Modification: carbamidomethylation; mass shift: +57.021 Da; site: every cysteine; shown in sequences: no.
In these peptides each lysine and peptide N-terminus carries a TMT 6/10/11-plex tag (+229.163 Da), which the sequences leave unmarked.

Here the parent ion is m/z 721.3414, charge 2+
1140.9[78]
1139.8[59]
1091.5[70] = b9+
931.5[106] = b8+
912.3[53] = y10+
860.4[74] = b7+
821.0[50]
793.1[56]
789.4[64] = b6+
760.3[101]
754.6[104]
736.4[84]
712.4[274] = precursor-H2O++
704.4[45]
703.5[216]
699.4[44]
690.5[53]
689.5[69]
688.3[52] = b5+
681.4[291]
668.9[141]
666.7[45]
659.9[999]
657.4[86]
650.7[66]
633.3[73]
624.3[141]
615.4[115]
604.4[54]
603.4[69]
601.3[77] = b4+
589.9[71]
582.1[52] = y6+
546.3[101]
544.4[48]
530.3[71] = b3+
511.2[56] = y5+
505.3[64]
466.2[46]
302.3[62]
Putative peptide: SNVASTAACSSAS - 99%
PTMs: only the fixed ones
Chemical formula: C53[13C]4H97N16[15N]O24S
Theoretical neutral mass: 1440.6718 Da
Intensity explained: 22%
Protein: Alpha-internexin (Ina, P46660)
Position in protein: 46-58
Precursor neutral mass: 1440.668 Da
Specificity: one end was not made by the enzyme

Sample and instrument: The sample analysed here came from Mus musculus. The peptides result from digestion with trypsin. Instrument used: Orbitrap Fusion Lumos. Fragmentation used: CID. The fragment scans are low resolution (about ±0.5 m/z).